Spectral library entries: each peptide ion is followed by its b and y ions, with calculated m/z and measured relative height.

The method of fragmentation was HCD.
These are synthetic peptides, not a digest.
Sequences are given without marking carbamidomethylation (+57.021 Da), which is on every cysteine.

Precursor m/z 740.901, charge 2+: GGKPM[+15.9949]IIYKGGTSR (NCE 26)
243.15	7	b3
477.24	7	y5
605.34	4	y6
619.83	100	y11^2
683.88	7	y12^2
713.40	4	b7
768.40	15	y7
881.48	11	y8
994.57	4	y9
1238.66	22	y11

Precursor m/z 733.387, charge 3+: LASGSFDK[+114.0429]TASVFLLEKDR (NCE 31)
175.12	29	y1
185.13	70	b2
272.16	9	b3
290.15	10	y2
329.18	3	b4
330.69	7	y5^2
387.23	10	y6^2
416.21	3	b5
418.24	28	y3
460.76	18	y7^2
510.30	6	y8^2
547.28	53	y4
553.81	12	y9^2
563.28	3	b6
589.33	11	y10^2
590.29	2	b11^2
639.86	16	y11^2
660.37	87	y5
678.31	3	b7
713.35	4	b13^2
760.93	27	y12^2
773.45	56	y6
818.44	37	y13^2
891.97	35	y14^2
920.52	75	y7
935.49	28	y15^2
964.00	37	y16^2
1007.52	100	y17^2
1019.59	15	y8
1021.49	3	b9
1043.03	38	y18^2
1106.62	29	y9
1177.66	19	y10
1179.56	4	b11
1278.71	20	y11

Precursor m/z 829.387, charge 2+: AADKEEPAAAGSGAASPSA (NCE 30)
177.09	6	y2
274.14	100	y3
361.17	20	y4
432.21	13	y5
515.25	6	b5
578.27	7	b13^2
613.79	9	b14^2
644.29	33	b6
704.32	9	y9
741.34	9	b7
812.38	18	b8
883.42	22	b9
954.45	23	b10
1014.49	13	y13
1098.51	7	b12
1155.53	8	b13
1226.56	13	b14
1384.63	20	b16

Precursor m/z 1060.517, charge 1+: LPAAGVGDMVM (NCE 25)
211.14	3	b2
353.22	4	b4
410.24	10	b5
509.31	48	b6
566.33	8	b7
651.28	6	y6
681.36	46	b8
708.31	18	y7
779.34	17	y8
812.40	60	b9
850.38	7	y9
911.47	100	b10
947.43	25	y10

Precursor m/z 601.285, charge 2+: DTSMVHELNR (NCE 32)
175.12	10	y1
217.08	10	b2
289.16	7	y2
304.11	20	b3
334.68	33	y5^2
384.21	15	y6^2
402.25	17	y3
435.15	12	b4
449.73	13	y7^2
493.25	31	y8^2
531.29	34	y4
534.22	4	b5
543.77	21	y9^2
668.35	100	y5
671.28	6	b6
767.42	45	y6
800.32	4	b7
898.46	14	y7
913.41	2	b8
985.49	21	y8

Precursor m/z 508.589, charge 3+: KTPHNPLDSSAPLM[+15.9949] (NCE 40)
166.05	100	y1
230.15	3	b2
279.14	18	y2
289.66	7	b5^2
338.18	6	b6^2
376.19	21	y3
394.72	6	b7^2
447.23	3	y4
452.24	9	b8^2
464.26	5	b4
495.75	4	b9^2
539.27	4	b10^2
574.79	4	b11^2
578.30	9	b5
788.44	2	b7
903.47	3	b8
990.50	1	b9
1060.50	2	y10
1077.53	1	b10
1148.57	5	b11

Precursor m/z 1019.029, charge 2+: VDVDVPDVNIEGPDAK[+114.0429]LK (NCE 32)
147.11	3	y1
215.10	59	b2
260.20	3	y2
314.17	28	b3
429.20	100	b4
502.33	10	y3
528.27	13	b5
573.37	22	y4
625.32	2	b6
740.35	3	b7
755.40	13	y13^2
785.45	19	y6
804.93	2	y14^2
842.47	61	y7
971.52	38	y8
1084.60	16	y9
1198.64	24	y10
1297.71	12	y11
1412.74	6	y12
1509.79	72	y13

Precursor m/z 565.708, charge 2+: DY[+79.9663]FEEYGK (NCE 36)
147.11	35	y1
204.13	100	y2
359.06	100	b2
367.20	94	y3
386.68	1	y6^2
496.24	35	y4
506.13	16	b3
625.28	35	y5
635.17	2	b4
772.35	43	y6
1015.38	3	y7

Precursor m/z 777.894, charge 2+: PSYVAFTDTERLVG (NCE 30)
185.09	37	b2
348.16	75	b3
444.29	6	y4
447.22	34	b4
518.26	16	b5
519.27	5	y9^2
634.30	14	b11^2
665.33	5	b6
674.38	19	y6
690.84	12	b12^2
740.38	7	b13^2
789.41	19	y7
890.46	51	y8
1037.53	73	y9
1108.56	100	y10
1207.63	30	y11
1370.70	19	y12
1457.73	13	y13

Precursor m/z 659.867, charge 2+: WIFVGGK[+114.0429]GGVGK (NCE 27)
147.11	3	y1
204.13	7	y2
300.17	46	b2
360.22	2	y4
387.22	2	y8^2
417.25	6	y5
436.75	2	y9^2
447.24	25	b3
510.29	27	y10^2
546.31	5	b4
566.83	5	y11^2
603.33	4	b5
659.38	30	y6
716.40	12	y7
773.43	65	y8
872.49	36	y9
902.49	2	b7
1019.56	100	y10
1115.60	3	b10
1132.65	7	y11
1172.62	1	b11

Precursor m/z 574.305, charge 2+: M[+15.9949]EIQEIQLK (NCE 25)
147.11	20	y1
260.20	24	y2
277.09	69	b2
379.72	4	y6^2
388.26	27	y3
390.17	83	b3
436.27	8	y7^2
501.34	29	y4
518.23	11	b4
630.38	42	y5
647.27	13	b5
758.44	100	y6
760.35	9	b6
871.52	74	y7
888.41	6	b7
1000.57	11	y8
1001.50	3	b8

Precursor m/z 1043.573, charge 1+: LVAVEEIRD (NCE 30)
213.16	25	b2
284.20	36	b3
290.15	24	y2
383.27	26	b4
403.23	100	y3
532.27	59	y4
641.35	32	b6
754.43	20	b7
910.54	70	b8

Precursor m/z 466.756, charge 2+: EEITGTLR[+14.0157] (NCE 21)
189.13	5	y1
259.09	30	b2
281.17	10	y5^2
302.22	9	y2
337.71	27	y6^2
372.18	7	b3
403.27	8	y3
460.29	77	y4
473.22	3	b4
561.34	100	y5
674.42	33	y6

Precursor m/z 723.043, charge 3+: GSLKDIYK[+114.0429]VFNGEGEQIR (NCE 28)
145.06	2	b2
175.12	11	y1
258.14	3	b3
288.20	4	y2
386.24	4	b4
416.26	9	y3
451.72	3	y8^2
501.27	17	b5
510.28	24	b8^2
525.25	8	y9^2
545.30	6	y4
559.81	13	b9^2
574.79	4	y10^2
602.33	53	y5
614.35	30	b6
633.35	11	b10^2
690.37	9	b11^2
695.86	9	y11^2
718.88	4	b12^2
731.37	22	y6
777.41	48	b7
783.40	4	b13^2
788.39	98	y7
891.44	9	y14^2
902.43	100	y8
955.49	9	y15^2
1012.03	3	y16^2
1019.55	18	b8
1049.50	90	y9
1118.62	20	b9
1148.57	26	y10
1265.69	3	b10